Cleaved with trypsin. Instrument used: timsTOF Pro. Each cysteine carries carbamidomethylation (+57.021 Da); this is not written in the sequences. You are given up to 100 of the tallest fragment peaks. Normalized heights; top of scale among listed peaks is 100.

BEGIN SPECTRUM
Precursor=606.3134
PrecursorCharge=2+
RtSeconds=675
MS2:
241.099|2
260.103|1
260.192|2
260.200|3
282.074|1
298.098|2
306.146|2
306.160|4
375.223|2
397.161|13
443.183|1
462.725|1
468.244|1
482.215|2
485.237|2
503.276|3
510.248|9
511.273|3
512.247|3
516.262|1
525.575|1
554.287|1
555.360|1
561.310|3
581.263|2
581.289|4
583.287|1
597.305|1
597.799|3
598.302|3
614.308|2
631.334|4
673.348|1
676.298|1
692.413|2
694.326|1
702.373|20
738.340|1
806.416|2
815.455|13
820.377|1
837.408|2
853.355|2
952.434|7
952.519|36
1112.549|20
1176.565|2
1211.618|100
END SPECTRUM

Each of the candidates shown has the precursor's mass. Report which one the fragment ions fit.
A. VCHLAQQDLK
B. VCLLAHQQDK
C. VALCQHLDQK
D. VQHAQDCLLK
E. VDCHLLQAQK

The answer is VCHLAQQDLK, option A.

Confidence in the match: high
What each peak is:
m/z 1211.618: precursor
m/z 952.519: y8
m/z 702.373: y6
m/z 1112.549: y9
m/z 815.455: y7
m/z 397.161: b3
m/z 510.248: b4
m/z 952.434: b8
m/z 581.289: b5
m/z 631.334: y5
m/z 503.276: y4
m/z 598.302: precursor-NH3^2 isotope
m/z 260.200: y2
m/z 597.799: precursor-NH3^2
m/z 482.215: int(CHLA)
m/z 837.408: b7
m/z 485.237: int(QQDL)
m/z 614.308: y5-NH3
m/z 298.098: int(CH)
m/z 375.223: y3
m/z 260.103: b2
m/z 597.305: precursor-H2O^2
m/z 468.244: y8-NH3^2
m/z 820.377: b7-NH3